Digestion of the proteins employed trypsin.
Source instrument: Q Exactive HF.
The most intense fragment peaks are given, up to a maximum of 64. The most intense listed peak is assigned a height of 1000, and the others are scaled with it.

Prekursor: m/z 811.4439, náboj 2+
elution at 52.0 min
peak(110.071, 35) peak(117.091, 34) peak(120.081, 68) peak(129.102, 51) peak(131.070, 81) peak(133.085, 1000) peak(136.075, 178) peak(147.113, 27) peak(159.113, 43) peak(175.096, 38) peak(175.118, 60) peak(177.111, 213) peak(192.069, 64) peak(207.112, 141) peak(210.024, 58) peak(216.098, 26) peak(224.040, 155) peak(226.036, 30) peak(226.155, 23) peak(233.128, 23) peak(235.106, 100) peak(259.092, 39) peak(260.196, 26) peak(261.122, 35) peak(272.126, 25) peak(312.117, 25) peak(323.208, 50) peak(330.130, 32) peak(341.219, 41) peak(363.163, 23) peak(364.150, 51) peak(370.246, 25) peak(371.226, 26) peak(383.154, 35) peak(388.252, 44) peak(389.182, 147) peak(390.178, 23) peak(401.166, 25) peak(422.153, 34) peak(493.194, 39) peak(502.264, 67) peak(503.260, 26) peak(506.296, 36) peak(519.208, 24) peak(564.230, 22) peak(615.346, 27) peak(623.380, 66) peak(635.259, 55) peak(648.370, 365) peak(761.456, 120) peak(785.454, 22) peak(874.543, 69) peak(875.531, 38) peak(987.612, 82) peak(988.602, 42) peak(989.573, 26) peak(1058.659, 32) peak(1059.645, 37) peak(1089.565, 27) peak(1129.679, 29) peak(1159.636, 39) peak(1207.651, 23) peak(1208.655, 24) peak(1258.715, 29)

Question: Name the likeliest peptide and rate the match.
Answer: AYEEAALLLPYQLK
Confidence: 99%

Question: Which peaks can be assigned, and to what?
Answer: 648.370 is y5, 136.075 is Y immonium, 389.182 is internal PYQ, 207.112 is a2, 761.456 is y6, 235.106 is b2, 987.612 is y8, 874.543 is y7, 502.264 is internal LPYQ, 635.259 is b6, 129.102 is y1-H2O, 364.150 is b3, 388.252 is y3, 493.194 is b4, 422.153 is internal YEE, 1058.659 is y9, 330.130 is internal EEA, 1129.679 is y10, 147.113 is y1, 260.196 is y2, 371.226 is y3-NH3, 312.117 is internal EEA-H2O, 401.166 is internal EEAA, 370.246 is y3-H2O, 564.230 is b5

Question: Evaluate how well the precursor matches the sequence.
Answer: Calculated m/z 811.4454 implies an error of -1.9 ppm.

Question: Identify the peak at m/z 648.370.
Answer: m/z 648.370 represents y5, namely the last 5 residues (PYQLK), charge 1+.